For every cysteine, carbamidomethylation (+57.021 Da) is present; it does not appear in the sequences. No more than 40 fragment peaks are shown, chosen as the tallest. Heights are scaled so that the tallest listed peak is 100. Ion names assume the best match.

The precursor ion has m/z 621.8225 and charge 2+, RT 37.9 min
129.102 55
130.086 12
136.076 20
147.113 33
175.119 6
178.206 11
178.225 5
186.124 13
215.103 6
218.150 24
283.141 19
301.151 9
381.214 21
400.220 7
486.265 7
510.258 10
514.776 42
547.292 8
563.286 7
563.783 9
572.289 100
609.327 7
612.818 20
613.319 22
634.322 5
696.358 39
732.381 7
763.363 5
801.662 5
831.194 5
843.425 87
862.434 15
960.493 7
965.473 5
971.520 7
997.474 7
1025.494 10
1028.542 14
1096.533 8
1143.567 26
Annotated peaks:
572.289	y10^2+
843.425	y7
129.102	y1-H2O
514.776	y9^2+
696.358	y6
147.113	y1
1143.567	y10
218.150	y2
613.319	parent-H2O^2+ 13C
381.214	y3
612.818	parent-H2O^2+
136.076	imm. Y
862.434	b8
1028.542	y9
186.124	int. GK
130.086	y1-NH3
1025.494	b9
510.258	y4
301.151	int. N(deam)GK
563.783	y10-H2O^2+ 13C
1096.533	b10
547.292	b5
400.220	b4
486.265	y8^2+
609.327	y5
563.286	y10-H2O^2+
971.520	y8
215.103	b2
634.322	b6
Peptide matches: {"VN(deam)GKFSVEYAK": "almost certain"}
Elemental formula: C57H87N13O18; Calculated mass: 1241.6292 Da; Precursor error: +1.0 ppm; Measured neutral mass: 1241.630 Da; Order not fixed by the main ion series: none

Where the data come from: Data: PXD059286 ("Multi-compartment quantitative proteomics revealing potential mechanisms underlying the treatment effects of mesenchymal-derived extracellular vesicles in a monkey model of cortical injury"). This one is from Macaca mulatta. Sample details: material: depleted plasma; health: cortical injury of primary motor cortex; time: 14 days after injury (before second infusion). Protease for the digest: trypsin. Note that the data were acquired on Orbitrap Fusion Lumos with HCD fragmentation.